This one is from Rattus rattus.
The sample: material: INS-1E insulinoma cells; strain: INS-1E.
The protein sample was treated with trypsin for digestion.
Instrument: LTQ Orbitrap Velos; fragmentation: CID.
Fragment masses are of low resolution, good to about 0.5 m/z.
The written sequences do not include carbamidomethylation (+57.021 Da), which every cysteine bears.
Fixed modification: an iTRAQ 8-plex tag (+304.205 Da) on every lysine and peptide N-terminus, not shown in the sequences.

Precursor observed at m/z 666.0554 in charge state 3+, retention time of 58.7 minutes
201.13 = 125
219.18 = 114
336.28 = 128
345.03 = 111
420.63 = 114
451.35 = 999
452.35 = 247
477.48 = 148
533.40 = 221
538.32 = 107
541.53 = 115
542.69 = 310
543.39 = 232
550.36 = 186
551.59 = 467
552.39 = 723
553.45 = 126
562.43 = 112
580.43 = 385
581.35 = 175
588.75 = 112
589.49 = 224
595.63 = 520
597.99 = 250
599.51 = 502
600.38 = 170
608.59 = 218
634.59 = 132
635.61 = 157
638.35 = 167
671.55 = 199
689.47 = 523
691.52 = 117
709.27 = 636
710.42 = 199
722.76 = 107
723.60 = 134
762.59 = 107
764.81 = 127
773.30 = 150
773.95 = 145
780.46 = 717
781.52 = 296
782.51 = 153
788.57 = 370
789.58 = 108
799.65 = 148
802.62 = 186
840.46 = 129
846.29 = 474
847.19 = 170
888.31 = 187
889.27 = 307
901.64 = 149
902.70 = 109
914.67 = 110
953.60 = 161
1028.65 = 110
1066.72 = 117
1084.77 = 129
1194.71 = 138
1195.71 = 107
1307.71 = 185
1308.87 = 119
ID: GVDLVLNSLAEEK via the M+1 peak
P(correct): 80%
Other contenders: GVDLVLN[Deamidated]SLAEEK (prob. 5%)
Either deamidation, or the instrument picked a heavier isotope.
Measured neutral mass: 1995.144 Da (M+1 peak)
Peaks accounted for for the first candidate: [(451.35, "y1+"), (452.35, "y1+ isotope"), (551.59, "b8++"), (562.43, "y2-H2O+"), (580.43, "y2+"), (581.35, "y2+ isotope"), (599.51, "b9-H2O++"), (608.59, "b9++"), (689.47, "b4+"), (709.27, "y3+"), (773.30, "b12++"), (780.46, "y4+"), (781.52, "y4+ isotope"), (788.57, "b5+"), (789.58, "b5+ isotope"), (901.64, "b6+"), (902.70, "b6+ isotope")]